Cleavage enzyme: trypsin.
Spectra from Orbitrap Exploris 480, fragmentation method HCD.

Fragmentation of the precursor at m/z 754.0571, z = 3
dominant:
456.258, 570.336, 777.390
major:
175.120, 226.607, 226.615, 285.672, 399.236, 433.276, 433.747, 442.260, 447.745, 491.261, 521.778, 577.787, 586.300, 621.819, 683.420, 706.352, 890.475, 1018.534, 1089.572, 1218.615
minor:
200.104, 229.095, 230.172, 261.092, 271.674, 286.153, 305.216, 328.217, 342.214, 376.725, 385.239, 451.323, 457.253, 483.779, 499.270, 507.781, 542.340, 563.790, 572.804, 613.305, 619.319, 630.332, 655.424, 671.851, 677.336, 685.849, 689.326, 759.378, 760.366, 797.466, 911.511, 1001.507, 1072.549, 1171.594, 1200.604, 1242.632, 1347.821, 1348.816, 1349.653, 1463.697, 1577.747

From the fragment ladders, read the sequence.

Charge 3+ and m/z 754.0571 put the neutral mass of the precursor at 2259.149 Da.

The y ions, taken from the C-terminus, build up from water plus a proton (19.018):
y1 175.120: +156.102 = R
y ion 491.261: +316.141 = residues not identified by this step
y ion 619.319: +128.058 = Q
y ion 706.352: +87.033 = S
y ion 777.390: +71.038 = A
y ion 890.475: +113.085 = L/I
y ion 1018.534: +128.059 = Q
y ion 1089.572: +71.038 = A
y ion 1218.615: +129.043 = E
y ion 1349.653: +131.038 = M
y ion 1463.697: +114.044 = N
y ion 1577.747: +114.050 = N
The gap from the last y ion to the whole peptide (MH+) is 682.41, which corresponds to residues not identified by this step

Start at 1.007 (a proton) and follow the b series from the N-terminus:
b1 433.276: +432.269 = Q with the terminal +304.21
b2 570.336: +137.060 = H
b3 683.420: +113.084 = L/I
b4 797.466: +114.046 = N
b5 911.511: +114.045 = N
b7 1171.594: +260.083 = possibly E + M (order not shown)
b8 1242.632: +71.038 = A

Putting the steps together: [TMTpro]-QHLNNMEAQLASQ<316.141>R. This is not a full sequence. I and L are not distinguished.

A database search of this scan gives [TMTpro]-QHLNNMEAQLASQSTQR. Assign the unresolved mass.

STQ accounts for the 316.141 gap (calc. 316.138).
Calculated mass 2259.135 Da; observed 2259.149 Da.

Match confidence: 99%
What each peak is: 175.12 = y1, 200.10 = int AQ, 229.10 = int NN, 261.09 = int ME, 285.67 = b2²⁺, 286.15 = y2-NH3, 305.22 = intact tag, 342.21 = b3²⁺, 399.24 = b4²⁺, 433.28 = b1, 447.75 = b5-NH3²⁺, 456.26 = b5²⁺, 491.26 = y4, 521.78 = b6²⁺, 542.34 = a2, 570.34 = b2, 577.79 = b7-NH3²⁺, 586.30 = b7²⁺, 613.31 = b8-NH3²⁺, 619.32 = y5, 621.82 = b8²⁺, 655.42 = a3, 677.34 = b9-NH3²⁺, 683.42 = b3, 685.85 = b9²⁺, 689.33 = y6-NH3, 706.35 = y6, 759.38 = y7-H2O, 760.37 = y7-NH3, 777.39 = y7, 797.47 = b4, 890.48 = y8, 911.51 = b5, 1001.51 = y9-NH3, 1018.53 = y9, 1072.55 = y10-NH3, 1089.57 = y10, 1171.59 = b7, 1200.60 = y11-H2O, 1218.62 = y11, 1242.63 = b8, 1349.65 = y12, 1463.70 = y13, 1577.75 = y14